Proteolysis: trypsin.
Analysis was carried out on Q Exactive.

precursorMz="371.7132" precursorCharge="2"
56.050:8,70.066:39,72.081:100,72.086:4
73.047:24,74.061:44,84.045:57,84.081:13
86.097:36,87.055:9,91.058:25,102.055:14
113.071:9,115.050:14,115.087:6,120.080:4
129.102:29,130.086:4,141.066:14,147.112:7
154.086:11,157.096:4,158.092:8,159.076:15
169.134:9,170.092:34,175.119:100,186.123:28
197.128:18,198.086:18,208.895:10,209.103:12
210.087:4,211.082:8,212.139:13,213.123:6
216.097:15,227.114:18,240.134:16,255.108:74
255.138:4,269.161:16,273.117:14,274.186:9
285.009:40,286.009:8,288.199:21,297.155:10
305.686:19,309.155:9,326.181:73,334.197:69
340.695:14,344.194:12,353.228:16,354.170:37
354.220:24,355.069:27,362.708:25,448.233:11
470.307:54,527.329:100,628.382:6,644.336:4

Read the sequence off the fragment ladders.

Precursor m/z 371.7132 at 2+ works out to 741.412 Da neutral mass.

Take water plus a proton (19.018) as the start and read the y series from the C-terminus:
y1 175.119: +156.101 = R
y2 274.186: +99.067 = V
y4 470.307: +196.121 = a gap, perhaps P + V
y5 527.329: +57.022 = G
y6 628.382: +101.053 = T
MH+ minus the last y ion: 114.04 = maybe N, or G + G

Start at 1.007 (a proton) and follow the b series from the N-terminus:
b ion 115.050: +114.043 = maybe N, or G + G
b ion 216.097: +101.047 = T
b ion 273.117: +57.020 = G

These steps get as far as <114.043>TG<196.121>VR, leaving the gaps open.

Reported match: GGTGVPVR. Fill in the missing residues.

114.043 = GG (calculated 114.043)
196.121 = VP (calculated 196.121)
Its calculated mass is 741.413 Da, and the precursor gives 741.412.

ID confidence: 0.99
Marked peaks:
ion	m/z
Imm-P	70.066
Imm-V	72.081
Imm-T	74.061
a2	87.055
b2	115.050
int(GV-CO)	129.102
int(GT-H2O)	141.066
int(GV)	157.096
y1-NH3	158.092
int(GT)	159.076
int(VP-CO)	169.134
y1	175.119
int(VP)	197.128
b3-H2O	198.086
b3	216.097
b4-H2O	255.108
b4	273.117
y2	274.186
y6-H2O++	305.686
y7-H2O++	334.197
y3-H2O	353.228
parent-H2O++	362.708
y4	470.307
y5	527.329
y6	628.382